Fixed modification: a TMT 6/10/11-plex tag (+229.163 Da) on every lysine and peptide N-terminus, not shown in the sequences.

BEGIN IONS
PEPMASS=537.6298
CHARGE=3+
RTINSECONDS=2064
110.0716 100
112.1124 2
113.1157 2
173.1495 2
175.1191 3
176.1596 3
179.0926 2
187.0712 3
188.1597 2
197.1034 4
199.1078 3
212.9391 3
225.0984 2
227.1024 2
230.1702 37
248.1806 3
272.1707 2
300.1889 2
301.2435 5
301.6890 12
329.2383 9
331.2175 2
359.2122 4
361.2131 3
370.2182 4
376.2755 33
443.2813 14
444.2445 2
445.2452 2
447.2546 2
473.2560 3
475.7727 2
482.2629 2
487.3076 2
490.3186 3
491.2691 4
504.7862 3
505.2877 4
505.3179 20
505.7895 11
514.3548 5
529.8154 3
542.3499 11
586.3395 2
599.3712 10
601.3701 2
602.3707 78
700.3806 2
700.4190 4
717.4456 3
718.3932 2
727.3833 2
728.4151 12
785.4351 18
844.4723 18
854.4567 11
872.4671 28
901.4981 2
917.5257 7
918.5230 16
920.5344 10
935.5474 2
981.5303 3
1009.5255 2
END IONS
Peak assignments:
* 110.0716 = imm. H
* 602.3707 = y_3
* 230.1702 = tag ion
* 376.2755 = y_1
* 872.4671 = b_7
* 505.3179 = y_2
* 785.4351 = b_6
* 844.4723 = a_7
* 443.2813 = b_2
* 728.4151 = b_5
* 301.6890 = y_3++
* 542.3499 = b_3
* 854.4567 = b_7-H2O
* 599.3712 = b_4
* 329.2383 = b_1
* 514.3548 = a_3
* 301.2435 = a_1
* 370.2182 = y_4++
* 700.4190 = a_5
* 197.1034 = int(SH-CO)
* 187.0712 = int(GE)
* 981.5303 = a_8
* 199.1078 = int(PE-CO)
* 361.2131 = y_4-H2O++
* 1009.5255 = b_8
* 487.3076 = y_2-H2O
* 227.1024 = int(PE)
* 225.0984 = int(SH)
Best match: VNVGEGSHPEK
Conf.: 99%
Other contenders: none
Chemical formula: C64[13C]8H117N17[15N]2O22 | Mass error: -9.5 ppm | Intensity explained: 78% | Source protein: Filamin C (FLNC, A0A3Q2HZB0) | Position in protein: 954-964 | Protein's organism: Equus caballus | Neutral mass: 1609.868 Da | Order not fixed by the main ion series: none

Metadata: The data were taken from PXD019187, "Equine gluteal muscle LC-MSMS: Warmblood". The sample was obtained from Equus caballus. The sample: strain: Warmblood; material: gluteus medius muscle; mixed groups: myofibrillar myopathy and control horses in one TMT10 set; extract: RIPA buffer protein extract, tryptic peptides. The proteins were cleaved with trypsin. The data come from Q Exactive HF.